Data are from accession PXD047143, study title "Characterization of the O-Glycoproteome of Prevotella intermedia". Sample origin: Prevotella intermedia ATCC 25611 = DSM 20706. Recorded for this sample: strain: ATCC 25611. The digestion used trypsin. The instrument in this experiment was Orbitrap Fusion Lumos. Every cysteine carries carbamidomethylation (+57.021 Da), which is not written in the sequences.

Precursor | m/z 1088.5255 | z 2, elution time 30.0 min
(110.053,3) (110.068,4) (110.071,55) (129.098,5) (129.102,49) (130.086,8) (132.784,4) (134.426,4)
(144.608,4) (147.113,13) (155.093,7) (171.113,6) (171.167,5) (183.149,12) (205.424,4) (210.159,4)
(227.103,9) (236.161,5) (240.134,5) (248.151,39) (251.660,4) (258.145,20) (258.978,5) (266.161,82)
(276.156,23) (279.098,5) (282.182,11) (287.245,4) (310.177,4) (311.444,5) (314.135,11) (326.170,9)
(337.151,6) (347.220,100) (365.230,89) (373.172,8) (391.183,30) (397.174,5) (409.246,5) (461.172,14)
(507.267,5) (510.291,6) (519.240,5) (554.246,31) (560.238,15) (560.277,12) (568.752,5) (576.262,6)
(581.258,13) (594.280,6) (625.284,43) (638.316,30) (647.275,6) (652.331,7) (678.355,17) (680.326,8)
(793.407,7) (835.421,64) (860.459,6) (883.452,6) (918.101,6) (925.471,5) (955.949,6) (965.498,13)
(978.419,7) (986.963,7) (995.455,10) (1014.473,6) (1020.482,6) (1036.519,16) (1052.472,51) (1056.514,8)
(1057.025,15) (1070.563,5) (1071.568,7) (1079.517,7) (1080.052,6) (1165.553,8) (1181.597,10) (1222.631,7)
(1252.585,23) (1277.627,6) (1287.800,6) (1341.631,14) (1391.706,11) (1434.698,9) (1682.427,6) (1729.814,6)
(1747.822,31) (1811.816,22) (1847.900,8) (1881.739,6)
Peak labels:
y1 +K: 147.113
y2 +E: 276.156
y3 +D: 391.183
y4 +Y: 554.246
y5 +A: 625.284
y7 +PI: 835.421
y8 +C: 995.455
y9 +G: 1052.472
y10 +I: 1165.553
y11 +S: 1252.585
y16: 1811.816
y17²⁺ +V: 955.949
b2 +HK: 266.161
b3 +V: 365.230
b6 +PTD: 678.355
b11: 1181.597
b12 +C: 1341.631
y1-H2O: 129.102
y1-NH3: 130.086
y2-H2O: 258.145
y3-H2O: 373.172
y8-NH3: 978.419
y13-CH4SO: 1434.698
y16-CH4SO: 1747.822
b2-H2O: 248.151
b3-H2O: 347.220
b8-CH4SO: 860.459
b12-CH4SO: 1277.627
p-H2O²⁺: 1079.517
int(IG): 171.113
int(YD): 279.098
int(PIA): 282.182
int(PTD): 314.135
int(PTDM[+15.9949]): 461.172
int(PTDM[+15.9949]V): 560.238
int(PTDM[+15.9949]VS): 647.275
imm(H): 110.071
Peptide matches:
  HKVPTDM[+15.9949]VSIGCPIAYDEK | near certain, 99%
Error: +1.1 ppm
Share of listed intensity explained: 71%
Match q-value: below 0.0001
Order not shown by the fragments: H1-K2, P4-D6, M7-V8, P13-I14